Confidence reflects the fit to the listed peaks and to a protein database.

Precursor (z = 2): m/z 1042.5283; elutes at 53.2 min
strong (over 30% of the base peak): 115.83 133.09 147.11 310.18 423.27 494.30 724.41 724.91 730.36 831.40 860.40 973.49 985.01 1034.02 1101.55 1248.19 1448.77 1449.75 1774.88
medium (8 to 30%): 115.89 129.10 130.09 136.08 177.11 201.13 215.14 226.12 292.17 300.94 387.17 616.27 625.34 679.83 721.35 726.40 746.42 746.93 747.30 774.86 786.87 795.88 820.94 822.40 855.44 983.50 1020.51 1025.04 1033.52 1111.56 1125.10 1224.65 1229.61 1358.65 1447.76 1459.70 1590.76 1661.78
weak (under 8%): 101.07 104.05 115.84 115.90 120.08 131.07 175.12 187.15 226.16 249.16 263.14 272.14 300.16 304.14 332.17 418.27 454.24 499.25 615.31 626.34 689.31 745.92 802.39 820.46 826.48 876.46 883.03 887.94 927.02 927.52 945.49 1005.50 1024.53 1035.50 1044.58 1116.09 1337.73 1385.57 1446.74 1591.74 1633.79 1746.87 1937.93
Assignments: immonium Q = 101.07, immonium M = 104.05, y_1-H2O = 129.10, y_1-NH3 = 130.09, immonium Y = 136.08, y_1 = 147.11, b_2 = 272.14, y_2-H2O = 292.17, int TMA = 304.14, y_2 = 310.18, b_3 = 387.17, y_3 = 423.27, y_4 = 494.30, b_10(2+) = 615.31, b_5 = 616.27, y_5 = 625.34, b_11(2+) = 679.83, b_12-H2O(2+) = 721.35, y_6 = 726.40, b_12(2+) = 730.36, b_13-H2O(2+) = 786.87, b_13(2+) = 795.88, b_14-H2O(2+) = 822.40, b_14(2+) = 831.40, y_7 = 855.44, b_7 = 860.40, b_15(2+) = 887.94, b_8 = 973.49, y_8 = 983.50, y_16(2+) = 985.01, p-H2O(2+) = 1033.52, p-NH3(2+) = 1034.02, b_9 = 1101.55, y_9 = 1111.56, y_10 = 1224.65, b_10 = 1229.61, y_11 = 1337.73, b_11 = 1358.65, b_12 = 1459.70, b_13 = 1590.76, a_14 = 1633.79, b_14 = 1661.78, a_15 = 1746.87, b_15 = 1774.88, b_16 = 1937.93
Candidates, best first:
* DRDTQMLLQQETMALYK: 99%
Formula: C88H146N24O30S2 | Calculated monoisotopic mass: 2083.0078 Da | Observed mass: 2083.042 Da | Residues the ladder does not order: T4-Q5

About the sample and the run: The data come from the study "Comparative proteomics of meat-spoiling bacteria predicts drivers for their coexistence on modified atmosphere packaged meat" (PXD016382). Sample conditions: material: bacterial cells; medium: meat simulation medium; time: exponential growth phase. Protease for the digest: trypsin. Mass spectrometer Q Exactive HF-X, fragmentation HCD.